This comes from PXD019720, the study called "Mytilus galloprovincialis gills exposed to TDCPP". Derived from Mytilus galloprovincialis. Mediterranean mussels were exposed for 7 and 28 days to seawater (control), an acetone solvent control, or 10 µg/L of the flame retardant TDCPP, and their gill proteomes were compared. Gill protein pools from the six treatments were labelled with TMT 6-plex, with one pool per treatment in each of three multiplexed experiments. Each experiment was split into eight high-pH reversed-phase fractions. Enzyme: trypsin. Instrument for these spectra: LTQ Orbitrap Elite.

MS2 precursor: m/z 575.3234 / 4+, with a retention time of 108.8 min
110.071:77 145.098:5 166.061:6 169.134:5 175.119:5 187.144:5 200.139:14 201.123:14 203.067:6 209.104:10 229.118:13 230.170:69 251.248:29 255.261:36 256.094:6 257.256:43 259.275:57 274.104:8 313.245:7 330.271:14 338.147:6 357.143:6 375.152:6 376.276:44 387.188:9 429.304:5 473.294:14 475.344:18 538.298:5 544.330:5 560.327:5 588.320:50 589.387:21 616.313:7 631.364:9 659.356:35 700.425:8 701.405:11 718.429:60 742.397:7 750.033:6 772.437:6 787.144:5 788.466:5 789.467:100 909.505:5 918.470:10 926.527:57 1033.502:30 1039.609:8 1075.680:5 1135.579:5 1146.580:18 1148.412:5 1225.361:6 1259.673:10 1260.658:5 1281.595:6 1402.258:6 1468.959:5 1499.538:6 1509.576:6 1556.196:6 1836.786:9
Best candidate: IDDK(tmt)ATASDLLHAENVK(tmt), probability 0.99
Mods: a TMT 6/10/11-plex tag on K4 and a TMT 6/10/11-plex tag on K17; Molecular formula: C94[13C]8H170N24[15N]2O33; Precursor mass error: +0.5 ppm; Bond coverage: 11 of 16; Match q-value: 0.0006; Organism: Mytilus galloprovincialis; Measured neutral mass: 2297.264 Da
Labelled peaks: 110.071 immonium H, 201.123 a2, 203.067 internal SD, 209.104 internal HA, 229.118 b2, 230.170 whole tag, 256.094 internal ASD-H2O, 274.104 internal ASD, 338.147 internal HAE, 375.152 internal TASD, 376.276 y1, 387.188 internal ASDL, 429.304 internal K(tmt)A, 473.294 internal DK(tmt), 475.344 y2, 544.330 internal DK(tmt)A, 588.320 internal DDK(tmt), 589.387 y3, 659.356 internal DDK(tmt)A, 700.425 y4-H2O, 701.405 b4, 718.429 y4, 772.437 b5, 789.467 y5, 909.505 y6-NH3, 926.527 y6, 1039.609 y7, 1146.580 b9, 1259.673 b10